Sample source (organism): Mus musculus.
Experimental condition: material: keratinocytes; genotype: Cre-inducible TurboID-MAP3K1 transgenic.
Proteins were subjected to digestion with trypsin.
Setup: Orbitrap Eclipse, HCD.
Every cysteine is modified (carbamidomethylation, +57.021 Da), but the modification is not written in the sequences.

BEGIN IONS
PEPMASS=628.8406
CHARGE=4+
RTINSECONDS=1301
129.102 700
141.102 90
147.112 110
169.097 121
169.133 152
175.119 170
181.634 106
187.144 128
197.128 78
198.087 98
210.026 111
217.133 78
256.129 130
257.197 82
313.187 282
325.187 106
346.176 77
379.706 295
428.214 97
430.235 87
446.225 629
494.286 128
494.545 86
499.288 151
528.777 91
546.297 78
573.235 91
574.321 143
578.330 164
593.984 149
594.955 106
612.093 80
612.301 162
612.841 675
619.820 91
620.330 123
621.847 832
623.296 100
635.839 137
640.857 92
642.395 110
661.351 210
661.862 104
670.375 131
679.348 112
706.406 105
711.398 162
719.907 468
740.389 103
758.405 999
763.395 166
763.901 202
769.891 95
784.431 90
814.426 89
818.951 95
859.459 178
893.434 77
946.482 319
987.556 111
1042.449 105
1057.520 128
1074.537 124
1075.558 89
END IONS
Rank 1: KKEQKPFTPASPVQSTPSKPSDK
Certainty: 99%
Other contenders: none close
Mods: none
Elemental formula: C111H182N30O36
Monoisotopic mass: 2511.3333 Da
Intensity explained: 79%
Protein match: Calpastatin (Cast, P51125)
Marked peaks: b2++ 129.102, int. PA-CO 141.102, y1 147.112, int. PA 169.097, int. PV-CO 169.133, int. PV 197.128, int. PAS 256.129, b2 257.197, b5-NH3++ 313.187, int. PVQ 325.187, int. PFT 346.176, y7++ 379.706, y4-H2O 428.214, y8++ 430.235, y4 446.225, b8++ 494.286, y10-H2O++ 528.777, y5 574.321, b10++ 578.330, int. PSKPSD 612.301, b11-H2O++ 612.841, b11++ 621.847, y12++ 635.839, b5 642.395, y6 661.351, b12-NH3++ 661.862, b12++ 670.375, y13++ 679.348, b13-NH3++ 711.398, b13++ 719.907, y7-H2O 740.389, y7 758.405, y15++ 763.395, y15++ isotope 763.901, b15-NH3++ 818.951, y8 859.459, y9 946.482, b8 987.556, y10-NH3 1057.520, y10 1074.537